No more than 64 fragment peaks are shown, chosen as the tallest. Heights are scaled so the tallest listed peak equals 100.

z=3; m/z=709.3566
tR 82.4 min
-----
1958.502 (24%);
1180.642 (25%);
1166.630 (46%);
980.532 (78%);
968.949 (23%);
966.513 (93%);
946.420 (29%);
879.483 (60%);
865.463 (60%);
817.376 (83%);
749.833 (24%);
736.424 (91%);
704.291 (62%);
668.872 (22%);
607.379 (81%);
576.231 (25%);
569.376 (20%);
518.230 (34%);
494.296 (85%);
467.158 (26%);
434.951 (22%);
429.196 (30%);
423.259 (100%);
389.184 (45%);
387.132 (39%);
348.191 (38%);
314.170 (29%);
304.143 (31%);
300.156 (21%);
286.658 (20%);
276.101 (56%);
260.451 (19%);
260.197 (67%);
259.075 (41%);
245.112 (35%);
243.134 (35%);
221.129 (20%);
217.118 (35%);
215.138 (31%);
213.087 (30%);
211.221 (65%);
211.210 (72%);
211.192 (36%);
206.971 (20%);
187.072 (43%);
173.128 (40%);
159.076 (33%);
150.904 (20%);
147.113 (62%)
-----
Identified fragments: 147.113 = y1 | 260.197 = y2 | 423.259 = y3 | 494.296 = y4 | 607.379 = y5 | 736.424 = y6 | 879.483 = y7 | 980.532 = y8 | 1180.642 = y10 | 187.072 = b2 | 300.156 = b3 | 429.196 = b4 | 576.231 = b5 | 704.291 = b6 | 817.376 = b7 | 946.420 = b8 | 159.076 = a2 | 215.138 = int. LT | 217.118 = int. TE(me)-CO | 243.134 = int. LE | 245.112 = int. TE(me) | 276.101 = int. M(ox)Q | 314.170 = int. ELA | 348.191 = int. LAY | 389.184 = int. M(ox)QI | 518.230 = int. LEM(ox)Q
Top hit: ADLEM(ox)QIESLTE(me)ELAYLK
Probability correct: 0.70
Other possibilities: ADLEM(ox)QIE(me)SLTEELAYLK 0.15
From protein: Keratin, type I cytoskeletal 10 (KRT10, P13645); Location: 267-284

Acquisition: The specimen is from Homo sapiens. The digest was prepared with trypsin. Recorded with HCD fragmentation (instrument: Q Exactive HF).